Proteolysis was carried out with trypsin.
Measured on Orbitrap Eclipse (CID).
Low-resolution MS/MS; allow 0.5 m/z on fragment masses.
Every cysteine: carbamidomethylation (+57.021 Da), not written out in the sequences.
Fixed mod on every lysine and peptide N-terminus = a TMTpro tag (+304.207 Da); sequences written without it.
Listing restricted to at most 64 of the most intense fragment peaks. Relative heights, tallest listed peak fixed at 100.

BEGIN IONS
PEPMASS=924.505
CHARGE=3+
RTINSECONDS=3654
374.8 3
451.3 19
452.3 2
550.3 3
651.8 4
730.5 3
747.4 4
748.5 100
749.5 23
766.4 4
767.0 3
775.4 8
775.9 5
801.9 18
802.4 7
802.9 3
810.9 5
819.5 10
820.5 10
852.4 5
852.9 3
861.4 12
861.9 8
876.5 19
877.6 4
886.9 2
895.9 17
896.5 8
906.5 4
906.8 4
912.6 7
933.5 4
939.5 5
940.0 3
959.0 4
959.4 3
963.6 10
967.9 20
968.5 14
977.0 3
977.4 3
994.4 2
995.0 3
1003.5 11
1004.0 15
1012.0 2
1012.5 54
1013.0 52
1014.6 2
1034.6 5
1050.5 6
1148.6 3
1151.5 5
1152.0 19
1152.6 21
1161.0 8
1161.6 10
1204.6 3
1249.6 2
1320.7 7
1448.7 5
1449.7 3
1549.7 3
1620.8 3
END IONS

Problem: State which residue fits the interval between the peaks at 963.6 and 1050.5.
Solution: It works out to 86.9, which fits serine (S) (residue mass 87.0).

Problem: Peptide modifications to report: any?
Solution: No modifications to list.

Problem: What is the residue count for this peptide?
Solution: 23 amino acid residues.

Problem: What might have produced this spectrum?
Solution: SQGGSVLTNTAQTATSSGAPTVK
Estimated probability: 0.99

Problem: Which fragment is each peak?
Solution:
y1 451.3
y2 550.3
y4 748.5
y4++ 374.8
y5 819.5
y6 876.5
y7 963.6
y8 1050.5
b6 820.5
b7 933.5
b8 1034.6
b9 1148.6
b10 1249.6
b11 1320.7
b12 1448.7
b13 1549.7
b13++ 775.4
b14 1620.8
b14++ 810.9
b15++ 861.4
b19++ 1012.5
b22++ 1161.6
y4-H2O 730.5
b13-H2O++ 766.4
b14-H2O++ 801.9
b15-H2O++ 852.4
b16-H2O++ 895.9
b17-H2O++ 939.5
b19-H2O++ 1003.5
b22-H2O++ 1152.0
y1 iso1 452.3
y4 iso1 749.5
y6 iso1 877.6
b12 iso1 1449.7

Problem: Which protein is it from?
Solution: Putative DNA-binding protein (KY5_4075c, A0A291QCA2), residues 103 to 125.

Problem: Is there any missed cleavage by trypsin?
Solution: Missed cleavages: none.

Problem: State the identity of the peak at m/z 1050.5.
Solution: That's y8 at m/z 1050.5, in other words the last 8 residues (SSGAPTVK), charge 1+.

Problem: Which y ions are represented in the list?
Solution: y1, y2, y4, y5, y6, y7 and y8.